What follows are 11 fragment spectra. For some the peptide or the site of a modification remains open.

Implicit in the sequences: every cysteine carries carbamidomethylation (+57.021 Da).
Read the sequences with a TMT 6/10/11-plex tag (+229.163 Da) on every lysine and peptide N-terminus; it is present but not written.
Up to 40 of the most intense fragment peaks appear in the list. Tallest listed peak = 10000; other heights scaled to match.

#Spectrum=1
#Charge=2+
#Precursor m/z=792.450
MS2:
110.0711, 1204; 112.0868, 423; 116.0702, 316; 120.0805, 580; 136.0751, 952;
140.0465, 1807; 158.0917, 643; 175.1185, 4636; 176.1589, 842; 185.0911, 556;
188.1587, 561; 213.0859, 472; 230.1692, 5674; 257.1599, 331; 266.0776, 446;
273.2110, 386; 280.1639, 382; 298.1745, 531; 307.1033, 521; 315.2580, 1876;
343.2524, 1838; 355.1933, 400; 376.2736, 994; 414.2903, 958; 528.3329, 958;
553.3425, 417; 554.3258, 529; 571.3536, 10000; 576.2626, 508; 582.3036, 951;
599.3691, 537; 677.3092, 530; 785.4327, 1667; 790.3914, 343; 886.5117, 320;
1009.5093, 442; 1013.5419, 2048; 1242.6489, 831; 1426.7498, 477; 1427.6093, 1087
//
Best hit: IANAADIDPSLVR
Confidence in the match: 0.95
What each peak is:
112.0868,immonium R-NH3
158.0917,y_1-NH3
175.1185,y_1
185.0911,PS internal
213.0859,DP internal
230.1692,tag ion
257.1599,y_2-NH3
280.1639,PSL-H2O internal
298.1745,PSL internal
315.2580,a_1
343.2524,b_1
414.2903,b_2
528.3329,b_3
553.3425,y_5-H2O
554.3258,y_5-NH3
571.3536,y_5
599.3691,b_4
785.4327,b_6
1013.5419,b_8

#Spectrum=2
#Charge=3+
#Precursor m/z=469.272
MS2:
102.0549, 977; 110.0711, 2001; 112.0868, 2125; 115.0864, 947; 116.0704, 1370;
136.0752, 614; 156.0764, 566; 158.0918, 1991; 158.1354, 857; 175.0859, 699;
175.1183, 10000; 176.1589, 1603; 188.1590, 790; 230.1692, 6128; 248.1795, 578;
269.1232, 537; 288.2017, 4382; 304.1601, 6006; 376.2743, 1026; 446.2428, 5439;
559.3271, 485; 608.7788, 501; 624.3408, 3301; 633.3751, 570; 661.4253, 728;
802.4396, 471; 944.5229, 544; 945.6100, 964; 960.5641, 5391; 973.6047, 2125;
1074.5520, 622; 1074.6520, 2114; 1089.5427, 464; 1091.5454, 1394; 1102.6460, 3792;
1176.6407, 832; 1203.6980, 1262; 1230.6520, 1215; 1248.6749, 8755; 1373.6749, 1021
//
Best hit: TDLGKEER
Confidence in the match: 0.70
What each peak is:
102.0549,immonium E
112.0868,immonium R-NH3
158.0918,y_1-NH3
175.1183,y_1
230.1692,tag ion
304.1601,y_2
446.2428,b_2
559.3271,b_3
945.6100,a_5
960.5641,y_6
973.6047,b_5
1074.6520,a_6
1102.6460,b_6

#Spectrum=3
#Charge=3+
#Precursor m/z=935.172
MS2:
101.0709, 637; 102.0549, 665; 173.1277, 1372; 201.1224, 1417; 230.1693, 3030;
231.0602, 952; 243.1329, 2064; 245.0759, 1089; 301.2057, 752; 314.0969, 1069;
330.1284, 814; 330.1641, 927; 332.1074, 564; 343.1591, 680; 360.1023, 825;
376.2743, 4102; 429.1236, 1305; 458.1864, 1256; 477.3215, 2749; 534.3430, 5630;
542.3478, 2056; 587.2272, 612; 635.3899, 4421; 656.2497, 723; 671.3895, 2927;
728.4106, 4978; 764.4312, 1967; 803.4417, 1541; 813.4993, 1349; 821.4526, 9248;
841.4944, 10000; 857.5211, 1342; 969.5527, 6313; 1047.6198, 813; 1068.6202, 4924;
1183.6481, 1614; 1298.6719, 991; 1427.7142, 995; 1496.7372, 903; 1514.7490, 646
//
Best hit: AQIEGIQVDDESLELLGETGTK
Confidence in the match: 0.99
What each peak is:
101.0709,immonium Q
102.0549,immonium E
173.1277,SL-CO internal
201.1224,SL internal
230.1693,tag ion
231.0602,DD internal
243.1329,IE internal
245.0759,DE internal
301.2057,b_1
314.0969,DES-H2O internal
330.1284,VDD internal
330.1641,ESL internal
332.1074,DES internal
343.1591,QVD internal
360.1023,DDE internal
376.2743,y_1
458.1864,QVDD internal
477.3215,y_2
534.3430,y_3
542.3478,b_3
635.3899,y_4
671.3895,b_4
728.4106,b_5
764.4312,y_5
803.4417,y_6-H2O
813.4993,a_6
821.4526,y_6
841.4944,b_6
969.5527,b_7
1047.6198,y_8
1068.6202,b_8
1183.6481,b_9
1298.6719,b_10
1427.7142,b_11
1496.7372,b_12-H2O
1514.7490,b_12

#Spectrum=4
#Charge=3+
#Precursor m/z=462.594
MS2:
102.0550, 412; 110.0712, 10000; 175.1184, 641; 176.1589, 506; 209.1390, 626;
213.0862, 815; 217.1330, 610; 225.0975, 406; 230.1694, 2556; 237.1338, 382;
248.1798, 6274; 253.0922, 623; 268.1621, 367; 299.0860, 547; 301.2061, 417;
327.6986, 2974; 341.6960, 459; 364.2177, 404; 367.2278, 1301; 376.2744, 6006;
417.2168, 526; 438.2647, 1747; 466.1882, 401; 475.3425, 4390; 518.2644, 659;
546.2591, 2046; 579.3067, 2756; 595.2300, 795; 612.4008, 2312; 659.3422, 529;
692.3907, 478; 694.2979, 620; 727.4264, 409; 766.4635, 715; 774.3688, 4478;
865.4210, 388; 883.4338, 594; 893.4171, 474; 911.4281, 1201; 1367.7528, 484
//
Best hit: no confident match

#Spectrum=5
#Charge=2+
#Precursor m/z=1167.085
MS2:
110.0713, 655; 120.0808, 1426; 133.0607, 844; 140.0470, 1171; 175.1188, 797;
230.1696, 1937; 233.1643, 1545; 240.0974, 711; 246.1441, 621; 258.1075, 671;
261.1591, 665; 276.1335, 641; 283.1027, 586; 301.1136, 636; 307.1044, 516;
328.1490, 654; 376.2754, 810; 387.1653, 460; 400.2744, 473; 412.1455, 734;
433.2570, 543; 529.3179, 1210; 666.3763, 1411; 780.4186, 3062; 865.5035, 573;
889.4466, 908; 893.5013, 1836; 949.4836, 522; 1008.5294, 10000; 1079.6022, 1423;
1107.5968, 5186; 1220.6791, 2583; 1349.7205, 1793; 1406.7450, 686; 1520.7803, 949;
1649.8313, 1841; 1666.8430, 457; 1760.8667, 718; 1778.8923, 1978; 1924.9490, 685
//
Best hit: no peptide assigned

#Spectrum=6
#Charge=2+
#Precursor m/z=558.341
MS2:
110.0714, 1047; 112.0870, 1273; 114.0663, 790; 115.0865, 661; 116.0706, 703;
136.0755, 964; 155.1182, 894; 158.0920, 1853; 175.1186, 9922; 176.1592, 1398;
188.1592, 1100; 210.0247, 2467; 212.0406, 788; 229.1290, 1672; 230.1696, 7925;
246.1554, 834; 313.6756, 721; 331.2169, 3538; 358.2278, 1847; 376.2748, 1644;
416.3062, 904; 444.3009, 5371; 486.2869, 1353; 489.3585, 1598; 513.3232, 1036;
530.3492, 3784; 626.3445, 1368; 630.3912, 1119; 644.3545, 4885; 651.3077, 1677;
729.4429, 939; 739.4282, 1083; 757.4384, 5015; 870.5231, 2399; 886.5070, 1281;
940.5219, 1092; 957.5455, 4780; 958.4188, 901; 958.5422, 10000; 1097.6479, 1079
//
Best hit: QQASIIAR
Confidence in the match: 0.90
What each peak is:
112.0870,immonium R-NH3
158.0920,y_1-NH3
175.1186,y_1
229.1290,y_2-NH3
230.1696,tag ion
246.1554,y_2
358.2278,b_1
486.2869,b_2
626.3445,b_4-H2O
630.3912,y_6
644.3545,b_4
729.4429,a_5
739.4282,b_5-H2O
757.4384,b_5
870.5231,b_6

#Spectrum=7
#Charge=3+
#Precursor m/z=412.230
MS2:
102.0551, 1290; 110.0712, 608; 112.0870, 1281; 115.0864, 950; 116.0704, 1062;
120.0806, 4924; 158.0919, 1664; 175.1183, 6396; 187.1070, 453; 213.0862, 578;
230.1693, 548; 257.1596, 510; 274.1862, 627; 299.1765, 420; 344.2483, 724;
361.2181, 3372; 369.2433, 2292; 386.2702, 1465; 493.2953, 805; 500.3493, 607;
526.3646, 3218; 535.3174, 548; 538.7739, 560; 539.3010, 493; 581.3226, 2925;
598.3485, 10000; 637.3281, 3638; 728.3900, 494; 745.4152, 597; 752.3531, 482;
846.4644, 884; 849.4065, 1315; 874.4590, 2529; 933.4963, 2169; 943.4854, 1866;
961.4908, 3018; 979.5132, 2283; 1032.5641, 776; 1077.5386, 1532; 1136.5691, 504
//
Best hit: RPDFLDSR
Confidence in the match: 0.90
What each peak is:
112.0870,immonium R-NH3
120.0806,immonium F
158.0919,y_1-NH3
175.1183,y_1
213.0862,PD internal
230.1693,tag ion
386.2702,b_1
581.3226,b_3-NH3
598.3485,b_3
637.3281,y_5
728.3900,b_4-NH3
745.4152,b_4
752.3531,y_6
849.4065,y_7

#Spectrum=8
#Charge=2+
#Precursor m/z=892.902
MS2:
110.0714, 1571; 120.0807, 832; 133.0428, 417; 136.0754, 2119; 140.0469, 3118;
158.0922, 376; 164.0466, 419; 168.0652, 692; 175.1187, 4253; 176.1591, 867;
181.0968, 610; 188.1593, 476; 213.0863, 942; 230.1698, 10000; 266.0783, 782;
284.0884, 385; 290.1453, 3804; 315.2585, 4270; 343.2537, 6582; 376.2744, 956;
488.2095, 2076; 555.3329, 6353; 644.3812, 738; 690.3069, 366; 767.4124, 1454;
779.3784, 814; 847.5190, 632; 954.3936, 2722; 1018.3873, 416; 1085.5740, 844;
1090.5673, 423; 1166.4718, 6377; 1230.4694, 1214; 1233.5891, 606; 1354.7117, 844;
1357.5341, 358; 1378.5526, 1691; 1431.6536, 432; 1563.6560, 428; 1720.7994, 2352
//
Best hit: LPDPDFGFDM(+15.99)DDR
Confidence in the match: 0.70
What each peak is:
120.0807,immonium F
158.0922,y_1-NH3
175.1187,y_1
213.0863,PD internal
230.1698,tag ion
290.1453,y_2
315.2585,a_1
343.2537,b_1
488.2095,y_4-CH4SO
555.3329,b_3
767.4124,b_5
954.3936,y_8-CH4SO
1018.3873,y_8
1166.4718,y_10-CH4SO
1230.4694,y_10
1233.5891,b_9
1378.5526,y_12-CH4SO
1431.6536,b_11-CH4SO

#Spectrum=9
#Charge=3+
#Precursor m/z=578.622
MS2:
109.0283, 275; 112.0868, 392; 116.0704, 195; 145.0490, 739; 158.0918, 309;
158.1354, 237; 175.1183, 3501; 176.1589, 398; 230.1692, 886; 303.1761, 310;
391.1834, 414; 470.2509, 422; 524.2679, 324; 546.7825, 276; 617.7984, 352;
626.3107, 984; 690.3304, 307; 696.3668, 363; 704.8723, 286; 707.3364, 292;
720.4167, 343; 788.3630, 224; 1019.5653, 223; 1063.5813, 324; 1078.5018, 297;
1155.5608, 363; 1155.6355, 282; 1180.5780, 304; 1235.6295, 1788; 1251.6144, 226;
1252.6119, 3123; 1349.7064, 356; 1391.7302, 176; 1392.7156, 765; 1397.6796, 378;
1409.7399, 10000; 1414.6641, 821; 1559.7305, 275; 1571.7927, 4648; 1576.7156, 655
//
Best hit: no confident match

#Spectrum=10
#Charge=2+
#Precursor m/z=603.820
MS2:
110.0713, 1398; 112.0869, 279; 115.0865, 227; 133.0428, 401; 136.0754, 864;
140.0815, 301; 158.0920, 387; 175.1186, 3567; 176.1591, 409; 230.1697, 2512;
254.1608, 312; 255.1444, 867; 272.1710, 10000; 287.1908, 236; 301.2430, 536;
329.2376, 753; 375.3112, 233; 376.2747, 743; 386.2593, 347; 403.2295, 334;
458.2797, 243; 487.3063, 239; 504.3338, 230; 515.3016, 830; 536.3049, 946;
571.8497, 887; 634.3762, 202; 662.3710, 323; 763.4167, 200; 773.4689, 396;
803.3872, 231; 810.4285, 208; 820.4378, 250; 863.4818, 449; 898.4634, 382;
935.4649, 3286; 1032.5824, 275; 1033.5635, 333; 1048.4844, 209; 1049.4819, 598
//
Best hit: VGEFTGDPR
Confidence in the match: 0.95
What each peak is:
112.0869,immonium R-NH3
158.0920,y_1-NH3
175.1186,y_1
230.1697,tag ion
254.1608,y_2-H2O
255.1444,y_2-NH3
272.1710,y_2
301.2430,a_1
329.2376,b_1
386.2593,b_2
487.3063,a_3
515.3016,b_3
634.3762,a_4
662.3710,b_4
763.4167,b_5
820.4378,b_6
935.4649,b_7

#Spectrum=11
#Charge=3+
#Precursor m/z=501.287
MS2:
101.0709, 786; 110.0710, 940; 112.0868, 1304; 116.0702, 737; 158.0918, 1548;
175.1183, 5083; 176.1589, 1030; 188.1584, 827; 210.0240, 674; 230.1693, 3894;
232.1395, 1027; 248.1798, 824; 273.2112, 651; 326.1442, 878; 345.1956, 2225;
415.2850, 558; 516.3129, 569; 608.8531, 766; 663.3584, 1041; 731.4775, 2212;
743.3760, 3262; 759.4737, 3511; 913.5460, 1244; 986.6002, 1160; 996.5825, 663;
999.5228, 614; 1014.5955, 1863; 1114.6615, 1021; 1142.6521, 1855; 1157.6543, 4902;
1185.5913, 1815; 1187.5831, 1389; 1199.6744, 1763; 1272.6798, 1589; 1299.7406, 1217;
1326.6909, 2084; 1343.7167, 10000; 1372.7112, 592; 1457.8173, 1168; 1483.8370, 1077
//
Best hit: none found

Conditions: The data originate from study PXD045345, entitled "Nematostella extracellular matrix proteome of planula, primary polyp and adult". The sample material stems from Nematostella vectensis. Protein digestion was performed with trypsin. MS used: Q Exactive.